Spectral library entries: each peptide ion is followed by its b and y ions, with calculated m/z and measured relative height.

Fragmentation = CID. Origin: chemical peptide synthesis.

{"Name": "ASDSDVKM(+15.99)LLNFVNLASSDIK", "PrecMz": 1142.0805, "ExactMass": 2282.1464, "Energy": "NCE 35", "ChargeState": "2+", "ms2": [[361.135, 10, "b4"], [375.224, 40, "y3"], [462.256, 80, "y4"], [476.162, 50, "b5"], [547.298, 20, "y10++"], [549.288, 250, "y5"], [575.231, 150, "b6"], [595.790, 10, "b11++"], [604.320, 10, "y11++"], [620.325, 290, "y6"], [660.862, 20, "y12++"], [669.324, 30, "b12++"], [703.326, 120, "b7"], [717.404, 20, "y13++"], [718.858, 20, "b13++"], [733.409, 170, "y7"], [775.880, 60, "b14++"], [790.921, 30, "y14++"], [832.422, 170, "b15++"], [847.452, 700, "y8"], [850.361, 170, "b8"], [854.969, 250, "y15++"], [867.940, 40, "b16++"], [904.503, 540, "y16++"], [911.456, 40, "b17++"], [946.520, 410, "y9"], [954.972, 50, "b18++"], [962.016, 80, "y17++"], [963.445, 230, "b9"], [1005.532, 570, "y18++"], [1012.486, 260, "b19++"], [1063.046, 100, "y19++"], [1069.028, 50, "b20++"], [1076.529, 460, "b10"], [1093.589, 540, "y10"], [1106.562, 90, "y20++"], [1190.572, 220, "b11"], [1207.632, 1000, "y11"], [1320.716, 650, "y12"], [1337.641, 150, "b12"], [1433.800, 570, "y13"], [1436.709, 370, "b13"], [1550.752, 150, "b14"], [1580.835, 490, "y14"], [1663.836, 210, "b15"], [1708.930, 200, "y15"], [1734.873, 200, "b16"], [1807.999, 40, "y16"], [1821.905, 60, "b17"], [1908.937, 30, "b18"]]}

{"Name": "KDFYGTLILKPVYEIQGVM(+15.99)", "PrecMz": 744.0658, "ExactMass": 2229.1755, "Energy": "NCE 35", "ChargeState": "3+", "ms2": [[265.122, 10, "y2"], [322.143, 30, "y3"], [450.202, 40, "y4"], [563.286, 20, "y5"], [590.342, 40, "b10++"], [688.403, 30, "b12++"], [692.328, 10, "y6"], [769.935, 30, "b13++"], [825.414, 20, "b7"], [834.456, 70, "b14++"], [855.392, 10, "y7"], [890.998, 180, "b15++"], [938.498, 30, "b8"], [955.027, 340, "b16++"], [983.538, 150, "b17++"], [1033.072, 1000, "b18++"], [1051.582, 140, "b9"]]}

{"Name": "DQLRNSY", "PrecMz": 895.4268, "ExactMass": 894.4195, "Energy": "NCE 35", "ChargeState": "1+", "ms2": [[513.278, 40, "b4"], [539.257, 20, "y4"], [627.321, 20, "b5"], [652.341, 40, "y5"], [714.353, 70, "b6"], [780.400, 1000, "y6"]]}

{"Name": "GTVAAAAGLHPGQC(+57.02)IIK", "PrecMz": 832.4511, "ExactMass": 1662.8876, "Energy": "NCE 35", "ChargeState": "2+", "ms2": [[329.182, 10, "b4"], [400.219, 20, "b5"], [425.233, 30, "b10++"], [471.256, 30, "b6"], [476.755, 20, "y8++"], [533.312, 40, "y4"], [542.293, 30, "b7"], [561.808, 10, "y10++"], [597.327, 50, "y11++"], [599.315, 40, "b8"], [632.845, 80, "y12++"], [646.314, 40, "b14++"], [661.370, 20, "y5"], [668.364, 90, "y13++"], [702.856, 20, "b15++"], [703.882, 140, "y14++"], [712.399, 60, "b9"], [718.392, 90, "y6"], [753.417, 60, "y15++"], [759.398, 30, "b16++"], [803.940, 30, "y16++"], [815.444, 1000, "y7"], [849.458, 480, "b10"], [946.510, 20, "b11"], [952.503, 430, "y8"], [1003.532, 20, "b12"], [1065.587, 110, "y9"], [1122.609, 400, "y10"], [1131.591, 50, "b13"], [1193.646, 230, "y11"], [1264.683, 140, "y12"], [1291.621, 20, "b14"], [1335.720, 70, "y13"], [1404.705, 90, "b15"], [1406.757, 20, "y14"], [1517.789, 70, "b16"]]}

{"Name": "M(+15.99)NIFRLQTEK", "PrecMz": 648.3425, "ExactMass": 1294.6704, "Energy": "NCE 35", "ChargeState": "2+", "ms2": [[262.086, 167, "b2"], [375.170, 333, "b3"], [377.203, 333, "y3"], [618.346, 167, "y5"], [774.447, 333, "y6"], [791.423, 333, "b6"], [919.482, 833, "b7"], [921.515, 833, "y7"], [1020.530, 500, "b8"], [1034.599, 167, "y8"], [1149.572, 1000, "b9"]]}

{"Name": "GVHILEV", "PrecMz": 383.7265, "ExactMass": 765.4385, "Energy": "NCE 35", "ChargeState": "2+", "ms2": [[118.086, 160, "y1"], [247.129, 60, "y2"], [294.156, 20, "b3"], [305.682, 40, "y5++"], [325.187, 150, "b6++"], [355.216, 460, "y6++"], [360.213, 210, "y3"], [407.240, 40, "b4"], [520.324, 230, "b5"], [649.367, 1000, "b6"]]}

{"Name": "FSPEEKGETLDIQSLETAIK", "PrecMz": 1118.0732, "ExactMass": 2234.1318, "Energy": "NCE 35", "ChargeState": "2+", "ms2": [[331.234, 10, "y3"], [432.282, 60, "y4"], [561.324, 50, "y5"], [590.246, 40, "b5"], [666.374, 20, "y12++"], [674.408, 30, "y6"], [718.341, 40, "b6"], [761.440, 130, "y7"], [775.362, 50, "b7"], [823.454, 130, "y15++"], [837.915, 10, "b15++"], [887.975, 100, "y16++"], [889.499, 160, "y8"], [902.436, 10, "b16++"], [904.405, 100, "b8"], [952.497, 10, "y17++"], [988.478, 50, "b18++"], [1001.023, 1000, "y18++"], [1002.583, 570, "y9"], [1005.452, 90, "b9"], [1045.020, 100, "b19++"], [1230.694, 120, "y11"], [1233.563, 200, "b11"], [1331.742, 240, "y12"], [1346.647, 80, "b12"], [1460.784, 70, "y13"], [1474.706, 60, "b13"], [1517.806, 430, "y14"], [1561.738, 10, "b14"], [1645.901, 70, "y15"], [1674.822, 30, "b15"], [1774.943, 20, "y16"], [1803.865, 50, "b16"], [1904.912, 20, "b17"], [1975.949, 20, "b18"]]}

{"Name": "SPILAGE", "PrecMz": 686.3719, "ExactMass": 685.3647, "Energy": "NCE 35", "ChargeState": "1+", "ms2": [[205.082, 20, "y2"], [276.119, 20, "y3"], [298.176, 210, "b3"], [389.203, 180, "y4"], [411.260, 450, "b4"], [482.297, 1000, "b5"], [502.287, 50, "y5"], [539.319, 370, "b6"], [599.340, 20, "y6"]]}

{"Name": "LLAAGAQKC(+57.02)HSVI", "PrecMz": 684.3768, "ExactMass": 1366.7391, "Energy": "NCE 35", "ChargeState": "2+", "ms2": [[227.175, 38, "b2"], [231.170, 19, "y2"], [298.213, 58, "b3"], [369.250, 58, "b4"], [426.271, 58, "b5"], [436.226, 19, "y7++"], [455.261, 154, "y4"], [471.745, 558, "y8++"], [497.308, 115, "b6"], [500.256, 96, "y9++"], [525.779, 135, "b10++"], [535.774, 231, "y10++"], [569.295, 654, "b11++"], [571.293, 615, "y11++"], [615.292, 96, "y5"], [618.830, 1000, "b12++"], [625.367, 269, "b7"], [627.835, 731, "y12++"], [743.387, 135, "y6"], [753.462, 38, "b8"], [871.445, 154, "y7"], [913.492, 38, "b9"], [942.483, 38, "y8"], [999.504, 192, "y9"], [1050.551, 77, "b10"], [1070.541, 58, "y10"], [1141.578, 58, "y11"]]}

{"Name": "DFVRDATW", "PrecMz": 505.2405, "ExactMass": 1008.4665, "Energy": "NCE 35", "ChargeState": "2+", "ms2": [[205.097, 480, "y1"], [259.640, 20, "b4++"], [263.103, 220, "b2"], [306.145, 220, "y2"], [317.153, 20, "b5++"], [352.672, 40, "b6++"], [362.171, 70, "b3"], [374.193, 30, "y6++"], [377.182, 20, "y3"], [403.196, 90, "b7++"], [447.727, 90, "y7++"], [492.209, 320, "y4"], [518.272, 70, "b4"], [633.299, 30, "b5"], [648.310, 220, "y5"], [704.336, 290, "b6"], [747.378, 340, "y6"], [805.384, 1000, "b7"]]}

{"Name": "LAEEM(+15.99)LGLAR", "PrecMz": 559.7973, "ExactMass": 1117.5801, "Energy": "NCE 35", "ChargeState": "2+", "ms2": [[175.119, 125, "y1"], [185.128, 234, "b2"], [246.156, 625, "y2"], [314.171, 141, "b3"], [338.694, 31, "y6++"], [359.240, 328, "y3"], [403.215, 47, "y7++"], [416.262, 1000, "y4"], [443.214, 219, "b4"], [467.737, 734, "y8++"], [503.255, 328, "y9++"], [529.346, 562, "y5"], [590.249, 188, "b5"], [676.381, 391, "y6"], [703.333, 344, "b6"], [760.355, 172, "b7"], [805.424, 625, "y7"], [873.439, 281, "b8"], [934.466, 766, "y8"], [944.476, 250, "b9"], [1005.503, 141, "y9"]]}

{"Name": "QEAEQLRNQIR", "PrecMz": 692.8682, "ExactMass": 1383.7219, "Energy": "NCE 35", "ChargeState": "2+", "ms2": [[464.278, 177, "y7++"], [530.305, 118, "y4"], [564.318, 1000, "y9++"], [628.839, 118, "y10++"], [1210.617, 118, "b10"]]}